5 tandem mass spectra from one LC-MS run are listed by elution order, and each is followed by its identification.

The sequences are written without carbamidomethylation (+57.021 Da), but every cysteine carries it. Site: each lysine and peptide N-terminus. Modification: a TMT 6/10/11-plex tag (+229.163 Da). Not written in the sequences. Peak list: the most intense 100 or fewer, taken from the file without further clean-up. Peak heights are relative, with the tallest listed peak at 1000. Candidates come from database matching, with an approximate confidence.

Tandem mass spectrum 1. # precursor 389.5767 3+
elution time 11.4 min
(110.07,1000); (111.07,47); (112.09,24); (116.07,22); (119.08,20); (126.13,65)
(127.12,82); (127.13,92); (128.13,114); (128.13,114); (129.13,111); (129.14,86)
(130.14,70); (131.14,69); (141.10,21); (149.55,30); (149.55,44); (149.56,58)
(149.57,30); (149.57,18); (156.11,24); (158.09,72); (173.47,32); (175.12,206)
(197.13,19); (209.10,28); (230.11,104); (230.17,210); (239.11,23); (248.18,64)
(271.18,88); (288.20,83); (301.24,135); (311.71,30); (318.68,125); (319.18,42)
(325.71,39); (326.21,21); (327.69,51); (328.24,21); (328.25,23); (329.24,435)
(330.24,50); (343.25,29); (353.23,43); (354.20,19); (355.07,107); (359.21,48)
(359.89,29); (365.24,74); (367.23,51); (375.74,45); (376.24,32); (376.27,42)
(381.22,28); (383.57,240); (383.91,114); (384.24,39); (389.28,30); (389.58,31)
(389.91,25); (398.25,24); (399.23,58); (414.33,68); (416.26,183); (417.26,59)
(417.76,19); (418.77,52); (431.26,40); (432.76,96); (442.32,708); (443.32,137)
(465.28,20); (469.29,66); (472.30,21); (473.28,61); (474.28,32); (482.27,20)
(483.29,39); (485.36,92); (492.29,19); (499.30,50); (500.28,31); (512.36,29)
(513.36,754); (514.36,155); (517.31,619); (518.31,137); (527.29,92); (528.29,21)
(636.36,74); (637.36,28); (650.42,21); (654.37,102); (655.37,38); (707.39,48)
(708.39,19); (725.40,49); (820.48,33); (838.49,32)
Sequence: VLAHTQIR
Conf.: 99%
Not ruled out: none found
Modifications: only the fixed ones; Precursor mass error: -4.4 ppm; Order not fixed by the main ion series: none
Fragment annotation: 110.07 -> H immonium, 111.07 -> H immonium isotope, 112.09 -> R-NH3 immonium, 126.13 -> reporter ion, 127.12 -> reporter ion, 127.13 -> reporter ion, 128.13 -> reporter ion, 128.13 -> reporter ion, 129.13 -> reporter ion, 129.14 -> reporter ion, 130.14 -> reporter ion, 131.14 -> reporter ion, 158.09 -> y1-NH3, 175.12 -> y1, 209.10 -> AH internal, 230.11 -> TQ internal, 230.17 -> intact tag, 239.11 -> HT internal, 271.18 -> y2-NH3, 288.20 -> y2, 301.24 -> a1, 318.68 -> y5-H2O++, 319.18 -> y5-H2O++ isotope, 325.71 -> b4++, 326.21 -> b4++ isotope, 327.69 -> y5++, 329.24 -> b1, 330.24 -> b1 isotope, 354.20 -> y6-H2O++, 367.23 -> b5-H2O++, 376.24 -> b5++, 383.57 -> prec-H2O+++, 383.91 -> prec-H2O+++ isotope, 384.24 -> prec-H2O+++ 2nd isotope, 389.58 -> prec+++, 389.91 -> prec+++ isotope, 398.25 -> y3-H2O, 399.23 -> y3-NH3, 414.33 -> a2, 416.26 -> y3, 417.26 -> y3 isotope, 431.26 -> b6-H2O++, 442.32 -> b2, 443.32 -> b2 isotope, 485.36 -> a3, 499.30 -> y4-H2O, 500.28 -> y4-NH3, 513.36 -> b3, 514.36 -> b3 isotope, 517.31 -> y4, 518.31 -> y4 isotope, 636.36 -> y5-H2O, 637.36 -> y5-H2O isotope, 650.42 -> b4, 654.37 -> y5, 655.37 -> y5 isotope, 707.39 -> y6-H2O, 708.39 -> y6-H2O isotope, 725.40 -> y6, 820.48 -> y7-H2O, 838.49 -> y7

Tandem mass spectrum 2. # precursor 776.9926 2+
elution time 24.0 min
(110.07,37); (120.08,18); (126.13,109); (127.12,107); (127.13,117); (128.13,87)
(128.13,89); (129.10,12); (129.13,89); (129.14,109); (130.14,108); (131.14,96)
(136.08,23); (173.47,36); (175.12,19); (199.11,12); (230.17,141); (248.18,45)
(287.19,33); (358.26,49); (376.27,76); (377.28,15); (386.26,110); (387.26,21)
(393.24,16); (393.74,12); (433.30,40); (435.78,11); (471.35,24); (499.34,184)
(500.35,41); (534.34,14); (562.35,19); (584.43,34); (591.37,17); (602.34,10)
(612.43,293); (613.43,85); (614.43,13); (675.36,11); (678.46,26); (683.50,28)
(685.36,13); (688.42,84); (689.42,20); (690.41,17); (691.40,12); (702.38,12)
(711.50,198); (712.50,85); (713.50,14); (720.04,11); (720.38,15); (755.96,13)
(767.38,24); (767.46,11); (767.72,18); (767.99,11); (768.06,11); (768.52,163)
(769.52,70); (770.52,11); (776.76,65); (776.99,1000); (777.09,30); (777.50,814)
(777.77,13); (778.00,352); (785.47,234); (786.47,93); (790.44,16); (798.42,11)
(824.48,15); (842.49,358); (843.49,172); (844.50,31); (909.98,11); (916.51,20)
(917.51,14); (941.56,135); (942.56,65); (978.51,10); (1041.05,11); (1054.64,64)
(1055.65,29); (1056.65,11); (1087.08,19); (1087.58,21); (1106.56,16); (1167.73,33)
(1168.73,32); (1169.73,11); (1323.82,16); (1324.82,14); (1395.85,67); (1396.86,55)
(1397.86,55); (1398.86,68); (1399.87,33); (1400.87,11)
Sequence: GVLLVGPPGTGK
Conf.: 99%
Not ruled out: none found
Modifications: only the fixed ones; Precursor mass error: -3.1 ppm; Order not fixed by the main ion series: none
Fragment annotation: 126.13 -> reporter ion, 127.12 -> reporter ion, 127.13 -> reporter ion, 128.13 -> reporter ion, 128.13 -> reporter ion, 129.13 -> reporter ion, 129.14 -> reporter ion, 130.14 -> reporter ion, 131.14 -> reporter ion, 230.17 -> intact tag, 287.19 -> b1, 358.26 -> a2, 376.27 -> y1, 377.28 -> y1 isotope, 386.26 -> b2, 387.26 -> b2 isotope, 393.24 -> y6++, 393.74 -> y6++ isotope, 433.30 -> y2, 471.35 -> a3, 499.34 -> b3, 500.35 -> b3 isotope, 534.34 -> y3, 584.43 -> a4, 591.37 -> y4, 612.43 -> b4, 613.43 -> b4 isotope, 614.43 -> b4 2nd isotope, 683.50 -> a5, 688.42 -> y5, 689.42 -> y5 isotope, 711.50 -> b5, 712.50 -> b5 isotope, 713.50 -> b5 2nd isotope, 767.46 -> y6-H2O, 767.99 -> prec-H2O++, 768.52 -> b6, 769.52 -> b6 isotope, 770.52 -> b6 2nd isotope, 776.99 -> prec++, 777.50 -> prec++ isotope, 778.00 -> prec++ 2nd isotope, 785.47 -> y6, 786.47 -> y6 isotope, 824.48 -> y7-H2O, 842.49 -> y7, 843.49 -> y7 isotope, 844.50 -> y7 2nd isotope, 941.56 -> y8, 942.56 -> y8 isotope, 1054.64 -> y9, 1055.65 -> y9 isotope, 1056.65 -> y9 2nd isotope, 1167.73 -> y10, 1168.73 -> y10 isotope, 1169.73 -> y10 2nd isotope

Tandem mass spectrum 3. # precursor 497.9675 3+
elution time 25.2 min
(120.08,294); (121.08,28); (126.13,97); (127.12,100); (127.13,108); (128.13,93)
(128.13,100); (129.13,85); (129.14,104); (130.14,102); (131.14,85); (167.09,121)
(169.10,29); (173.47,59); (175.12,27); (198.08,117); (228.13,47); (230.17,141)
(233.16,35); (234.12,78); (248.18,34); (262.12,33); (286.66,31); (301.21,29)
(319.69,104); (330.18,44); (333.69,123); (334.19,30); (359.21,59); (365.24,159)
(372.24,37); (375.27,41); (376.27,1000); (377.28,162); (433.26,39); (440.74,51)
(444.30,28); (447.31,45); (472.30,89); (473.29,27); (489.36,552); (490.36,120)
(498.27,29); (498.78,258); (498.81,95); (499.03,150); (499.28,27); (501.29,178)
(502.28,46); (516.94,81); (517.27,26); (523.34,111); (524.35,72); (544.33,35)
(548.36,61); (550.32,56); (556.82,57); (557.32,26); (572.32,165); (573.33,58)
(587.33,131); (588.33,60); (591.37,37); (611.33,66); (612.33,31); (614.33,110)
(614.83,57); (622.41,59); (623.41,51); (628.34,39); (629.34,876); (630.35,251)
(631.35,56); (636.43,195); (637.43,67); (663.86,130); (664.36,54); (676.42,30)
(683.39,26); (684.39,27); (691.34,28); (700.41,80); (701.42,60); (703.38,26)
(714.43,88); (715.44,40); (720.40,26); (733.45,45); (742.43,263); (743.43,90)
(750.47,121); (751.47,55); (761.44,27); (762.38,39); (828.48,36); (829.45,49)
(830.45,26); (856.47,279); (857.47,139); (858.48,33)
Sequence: AAEAGLNFIK
Conf.: 99%
Not ruled out: none found
Modifications: only the fixed ones; Precursor mass error: -3.7 ppm; Order not fixed by the main ion series: none
Fragment annotation: 120.08 -> F immonium, 121.08 -> F immonium isotope, 126.13 -> reporter ion, 127.12 -> reporter ion, 127.13 -> reporter ion, 128.13 -> reporter ion, 128.13 -> reporter ion, 129.13 -> reporter ion, 129.14 -> reporter ion, 130.14 -> reporter ion, 131.14 -> reporter ion, 228.13 -> LN internal, 230.17 -> intact tag, 234.12 -> NF-CO internal, 262.12 -> NF internal, 301.21 -> b1, 372.24 -> b2, 376.27 -> y1, 377.28 -> y1 isotope, 473.29 -> a3, 489.36 -> y2, 490.36 -> y2 isotope, 501.29 -> b3, 544.33 -> a4, 572.32 -> b4, 573.33 -> b4 isotope, 611.33 -> b5-H2O, 629.34 -> b5, 630.35 -> b5 isotope, 631.35 -> b5 2nd isotope, 636.43 -> y3, 637.43 -> y3 isotope, 714.43 -> a6, 715.44 -> a6 isotope, 733.45 -> y4-NH3, 742.43 -> b6, 743.43 -> b6 isotope, 750.47 -> y4, 751.47 -> y4 isotope, 828.48 -> a7, 856.47 -> b7, 857.47 -> b7 isotope, 858.48 -> b7 2nd isotope

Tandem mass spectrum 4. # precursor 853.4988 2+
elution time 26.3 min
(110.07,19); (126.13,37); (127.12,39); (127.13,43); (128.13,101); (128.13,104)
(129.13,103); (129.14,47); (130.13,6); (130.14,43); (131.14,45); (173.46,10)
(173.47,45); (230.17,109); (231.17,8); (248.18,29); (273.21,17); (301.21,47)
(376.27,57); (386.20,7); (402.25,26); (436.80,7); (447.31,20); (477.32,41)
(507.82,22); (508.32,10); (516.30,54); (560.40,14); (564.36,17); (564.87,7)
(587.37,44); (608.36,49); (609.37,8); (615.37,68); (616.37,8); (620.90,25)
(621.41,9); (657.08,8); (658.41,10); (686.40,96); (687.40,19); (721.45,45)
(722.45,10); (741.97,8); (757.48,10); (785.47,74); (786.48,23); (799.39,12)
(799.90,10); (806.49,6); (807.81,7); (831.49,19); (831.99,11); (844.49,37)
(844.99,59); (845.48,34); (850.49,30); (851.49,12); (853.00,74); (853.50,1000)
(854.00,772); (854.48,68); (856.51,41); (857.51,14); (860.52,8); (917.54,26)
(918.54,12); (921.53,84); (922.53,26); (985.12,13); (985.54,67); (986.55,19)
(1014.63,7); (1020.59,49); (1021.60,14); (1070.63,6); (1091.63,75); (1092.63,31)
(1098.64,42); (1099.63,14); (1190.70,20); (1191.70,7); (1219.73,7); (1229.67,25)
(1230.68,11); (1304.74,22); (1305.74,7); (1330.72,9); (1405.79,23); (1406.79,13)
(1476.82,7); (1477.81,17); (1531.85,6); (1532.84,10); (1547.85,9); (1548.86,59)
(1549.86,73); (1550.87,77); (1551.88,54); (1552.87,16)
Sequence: ATNVAVAEIMTK
Conf.: 99%
Not ruled out: none found
Modifications: only the fixed ones; Precursor mass error: -1.1 ppm; Order not fixed by the main ion series: none
Fragment annotation: 126.13 -> reporter ion, 127.12 -> reporter ion, 127.13 -> reporter ion, 128.13 -> reporter ion, 128.13 -> reporter ion, 129.13 -> reporter ion, 129.14 -> reporter ion, 130.13 -> reporter ion, 130.14 -> reporter ion, 131.14 -> reporter ion, 230.17 -> intact tag, 231.17 -> intact tag isotope, 273.21 -> a1, 301.21 -> b1, 376.27 -> y1, 386.20 -> TNVA internal, 402.25 -> b2, 477.32 -> y2, 516.30 -> b3, 587.37 -> a4, 608.36 -> y3, 609.37 -> y3 isotope, 615.37 -> b4, 616.37 -> b4 isotope, 658.41 -> a5, 686.40 -> b5, 687.40 -> b5 isotope, 721.45 -> y4, 722.45 -> y4 isotope, 757.48 -> a6, 785.47 -> b6, 786.48 -> b6 isotope, 844.49 -> prec-H2O++, 844.99 -> prec-NH3++, 850.49 -> y5, 851.49 -> y5 isotope, 853.50 -> prec++, 854.00 -> prec++ isotope, 856.51 -> b7, 857.51 -> b7 isotope, 921.53 -> y6, 922.53 -> y6 isotope, 985.54 -> b8, 986.55 -> b8 isotope, 1020.59 -> y7, 1021.60 -> y7 isotope, 1070.63 -> a9, 1091.63 -> y8, 1092.63 -> y8 isotope, 1098.64 -> b9, 1099.63 -> b9 isotope, 1190.70 -> y9, 1191.70 -> y9 isotope, 1229.67 -> b10, 1230.68 -> b10 isotope, 1304.74 -> y10, 1305.74 -> y10 isotope, 1330.72 -> b11, 1405.79 -> y11, 1406.79 -> y11 isotope

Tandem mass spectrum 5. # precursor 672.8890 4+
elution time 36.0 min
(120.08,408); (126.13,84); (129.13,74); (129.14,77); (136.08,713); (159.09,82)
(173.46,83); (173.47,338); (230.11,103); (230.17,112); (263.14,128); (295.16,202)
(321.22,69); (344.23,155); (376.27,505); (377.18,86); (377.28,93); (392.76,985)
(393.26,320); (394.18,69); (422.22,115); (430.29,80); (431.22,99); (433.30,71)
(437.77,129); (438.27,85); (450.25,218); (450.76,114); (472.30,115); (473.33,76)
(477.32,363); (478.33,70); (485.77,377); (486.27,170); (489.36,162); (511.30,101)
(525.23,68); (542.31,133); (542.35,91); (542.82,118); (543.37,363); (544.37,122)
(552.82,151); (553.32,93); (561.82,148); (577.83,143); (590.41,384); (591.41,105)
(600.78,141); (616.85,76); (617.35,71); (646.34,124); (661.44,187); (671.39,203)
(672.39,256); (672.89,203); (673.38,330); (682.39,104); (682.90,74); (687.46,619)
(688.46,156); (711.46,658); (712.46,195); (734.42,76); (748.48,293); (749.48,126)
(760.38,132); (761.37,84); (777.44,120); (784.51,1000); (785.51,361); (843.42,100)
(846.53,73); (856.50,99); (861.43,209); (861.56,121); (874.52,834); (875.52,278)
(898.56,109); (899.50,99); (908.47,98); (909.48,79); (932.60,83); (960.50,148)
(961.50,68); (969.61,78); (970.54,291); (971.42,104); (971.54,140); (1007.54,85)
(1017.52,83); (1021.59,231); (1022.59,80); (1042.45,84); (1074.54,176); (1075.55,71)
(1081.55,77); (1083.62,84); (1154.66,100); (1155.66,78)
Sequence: SILPAYFTQLIGDAANPPTLK
Conf.: 99%
Not ruled out: none found
Modifications: only the fixed ones; Precursor mass error: -1.3 ppm; Order not fixed by the main ion series: S1-I2, P4-A5, T8-A15
Fragment annotation: 120.08 -> F immonium, 126.13 -> reporter ion, 129.13 -> reporter ion, 129.14 -> reporter ion, 136.08 -> Y immonium, 230.11 -> TQ internal, 230.17 -> intact tag, 344.23 -> y4++, 376.27 -> y1, 377.18 -> FTQ internal, 377.28 -> y1 isotope, 392.76 -> y5++, 393.26 -> y5++ isotope, 430.29 -> b2, 489.36 -> y2, 543.37 -> b3, 544.37 -> b3 isotope, 590.41 -> y3, 591.41 -> y3 isotope, 672.89 -> prec++++, 687.46 -> y4, 688.46 -> y4 isotope, 711.46 -> b5, 712.46 -> b5 isotope, 784.51 -> y5, 785.51 -> y5 isotope, 846.53 -> a6, 874.52 -> b6, 875.52 -> b6 isotope, 898.56 -> y6, 899.50 -> y15-NH3++, 1021.59 -> b7, 1022.59 -> b7 isotope
Likely co-fragmented peptide: AAAVELDALAISALTK/3 at m/z 672.41, with 477.32 -> y2, 542.35 -> b4, 661.44 -> y4, 671.39 -> b5, 748.48 -> y5, 861.56 -> y6, 932.60 -> y7, 970.54 -> b8, 1083.62 -> b9, 1154.66 -> b10

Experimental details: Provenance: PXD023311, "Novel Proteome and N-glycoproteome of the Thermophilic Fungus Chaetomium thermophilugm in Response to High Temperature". Sample species: Thermochaetoides thermophila. Sample details: strain: CGMCC 3.17990; material: mycelium; medium: CCM medium; time: 3 days growth; temperature: 30, 50 and 55 °C mixed in one TMT set; fraction: 11. The proteins were cleaved with trypsin. Spectra were recorded on Q Exactive Plus using HCD fragmentation.